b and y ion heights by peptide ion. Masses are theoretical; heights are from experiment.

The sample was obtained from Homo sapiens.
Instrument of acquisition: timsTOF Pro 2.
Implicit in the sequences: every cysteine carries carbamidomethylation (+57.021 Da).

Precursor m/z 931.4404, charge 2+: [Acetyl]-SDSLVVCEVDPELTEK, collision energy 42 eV
276.1554: 0.46 y2; 332.1088: 0.52 b3; 377.2031: 0.32 y3; 445.1929: 0.72 b4
490.2871: 0.06 y4; 544.2613: 0.52 b5; 643.3297: 0.63 b6; 716.3825: 1.00 y6
803.3604: 0.41 b7; 831.4094: 0.41 y7; 930.4778: 0.48 y8; 932.4030: 0.23 b8
1031.4714: 0.37 b9; 1059.5205: 0.16 y9; 1219.5511: 0.63 y10; 1318.6195: 0.32 y11
1417.6879: 0.19 y12; 1530.7720: 0.11 y13

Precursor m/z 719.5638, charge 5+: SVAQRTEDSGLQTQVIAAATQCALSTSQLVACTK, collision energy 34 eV
248.1605: 0.96 y2; 408.1911: 0.54 y3; 479.2282: 0.93 y4; 516.2413: 1.00 b10 2+
578.2966: 0.82 y5; 643.3522: 0.74 b6; 719.8550: 0.87 y13 2+; 751.3657: 0.78 b14 2+
772.3948: 0.40 b7; 783.8843: 0.71 y14 2+; 800.8999: 0.60 b15 2+; 819.4393: 0.79 y7
834.4082: 0.85 y15 2+; 892.9605: 0.55 b17 2+; 906.4713: 0.38 y8; 940.9639: 0.92 y18 2+
1007.5190: 0.60 y9; 1031.4752: 0.31 b10; 1078.5508: 0.51 b21 2+; 1094.5510: 0.34 y10
1144.5593: 0.42 b11; 1194.0846: 0.71 b23 2+; 1207.6351: 0.58 y11; 1272.6179: 0.50 b12
1278.6722: 0.23 y12; 1373.6655: 0.54 b13

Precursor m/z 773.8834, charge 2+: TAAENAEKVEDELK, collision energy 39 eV
244.1292: 0.65 b3; 373.1718: 0.91 b4; 389.2395: 0.70 y3; 487.2147: 0.67 b5
633.3090: 1.00 y5; 687.2944: 0.42 b7; 732.3774: 0.80 y6; 815.3893: 0.37 b8
860.4724: 0.39 y7; 914.4578: 0.44 b9; 989.5150: 0.59 y8; 1043.5004: 0.08 b10
1060.5521: 0.08 y9; 1158.5273: 0.43 b11; 1174.5950: 0.87 y10; 1287.5699: 0.66 b12
1303.6376: 0.56 y11; 1374.6747: 0.39 y12

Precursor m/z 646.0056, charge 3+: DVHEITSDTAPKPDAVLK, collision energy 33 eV
434.2686: 0.83 y8 2+; 594.2882: 0.65 b5; 642.3821: 0.69 y6; 647.8173: 0.75 b12 2+
696.3437: 1.00 b13 2+; 753.8572: 0.99 b14 2+; 792.9276: 0.56 y15 2+; 838.9099: 0.09 b16 2+
867.5298: 0.45 y8; 897.3948: 0.51 b8; 998.4425: 0.64 b9; 1069.4796: 0.94 b10

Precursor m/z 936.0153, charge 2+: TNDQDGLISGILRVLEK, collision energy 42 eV
389.2395: 0.85 y3; 459.1834: 0.66 b4; 488.3079: 0.48 y4; 574.2103: 1.00 b5
631.2318: 0.34 b6; 644.4090: 0.85 y5; 744.3159: 0.94 b7; 857.4000: 0.80 b8
927.5986: 0.34 y8; 1014.6306: 0.85 y9; 1114.5375: 0.85 b11; 1127.7147: 0.27 y10
1412.8472: 0.15 y13

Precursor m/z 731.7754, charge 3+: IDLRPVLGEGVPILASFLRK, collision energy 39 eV
282.1868: 0.18 y4 2+; 303.2139: 0.10 y2; 325.7029: 0.16 y5 2+; 361.2214: 0.17 y6 2+
404.2580: 0.06 b7 2+; 416.2980: 0.15 y3; 417.7634: 0.08 y7 2+; 432.7687: 0.17 b8 2+
474.3055: 0.21 y8 2+; 497.2900: 0.17 b9 2+; 498.3035: 0.32 b4; 522.8318: 1.00 y9 2+
525.8007: 0.27 b10 2+; 563.3664: 0.14 y4; 572.3661: 0.14 y10 2+; 575.3350: 0.19 b11 2+
600.8768: 0.11 y11 2+; 623.8613: 0.16 b12 2+; 650.3984: 0.45 y5; 680.4034: 0.14 b13 2+
694.4246: 0.34 b6; 721.4355: 0.81 y6; 807.5087: 0.25 b7; 815.9800: 0.15 b16 2+
834.5196: 0.31 y7; 864.5302: 0.29 b8; 947.6036: 0.22 y8; 983.1040: 0.08 y18 2+
993.5728: 0.09 b9; 1024.1068: 0.09 b19 2+; 1040.6176: 0.14 y19 2+; 1044.6564: 0.59 y9
1050.5942: 0.74 b10; 1149.6626: 0.46 b11; 1200.7463: 0.06 y11; 1246.7155: 0.08 b12
1359.7994: 0.09 b13; 1386.8103: 0.02 y13; 1472.8835: 0.06 b14; 1499.8944: 0.02 y14

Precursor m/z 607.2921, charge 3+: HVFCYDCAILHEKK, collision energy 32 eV
237.1346: 0.78 b2; 271.1583: 1.00 y4 2+; 275.2078: 0.66 y2; 404.2504: 0.60 y3
541.3093: 0.47 y4; 544.2336: 0.71 b4; 557.2897: 0.23 y9 2+; 654.3933: 0.60 y5
707.2970: 0.32 b5; 718.8367: 0.49 y11 2+; 767.4774: 0.35 y6; 773.3343: 0.42 b12 2+
792.3709: 0.72 y12 2+; 822.3239: 0.29 b6; 838.5145: 0.47 y7; 841.9051: 0.66 y13 2+
982.3546: 0.42 b7; 1053.3917: 0.42 b8; 1113.5721: 0.29 y9; 1279.5598: 0.27 b10

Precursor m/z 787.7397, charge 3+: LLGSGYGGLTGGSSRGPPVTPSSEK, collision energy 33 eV
284.1969: 0.08 b3; 428.2504: 0.11 b5; 450.2195: 0.44 y4; 471.2505: 0.44 y9 2+
547.2722: 0.13 y5; 591.3137: 0.29 b6; 648.3199: 0.30 y6; 648.3351: 0.42 b7
693.3546: 0.44 y14 2+; 721.8654: 0.38 y15 2+; 772.3892: 1.00 y16 2+; 818.4407: 0.20 b9
828.9312: 0.35 y17 2+; 857.4420: 0.43 y18 2+; 857.4496: 0.50 b19 2+; 885.9527: 0.77 y19 2+
967.4843: 0.53 y20 2+; 995.9951: 0.46 y21 2+; 1039.5111: 0.35 y22 2+; 1068.0219: 0.50 y23 2+
1124.5638: 0.21 y24 2+

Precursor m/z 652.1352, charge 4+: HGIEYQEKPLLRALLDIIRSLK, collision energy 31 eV
503.3300: 0.86 y4; 600.2776: 0.53 b5; 654.8510: 0.12 b11 2+; 728.3362: 0.38 b6
811.0298: 1.00 y14 2+; 844.5251: 0.28 y7; 857.3788: 0.53 b7; 875.0773: 0.86 y15 2+

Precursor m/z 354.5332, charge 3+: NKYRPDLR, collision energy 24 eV
243.1452: 0.04 b2; 288.2030: 0.48 y2; 328.6956: 0.52 y5 2+; 403.2299: 0.38 y3
410.2272: 0.48 y6 2+; 474.2747: 1.00 y7 2+; 500.2827: 0.29 y4; 774.3893: 0.31 b6
819.4471: 0.30 y6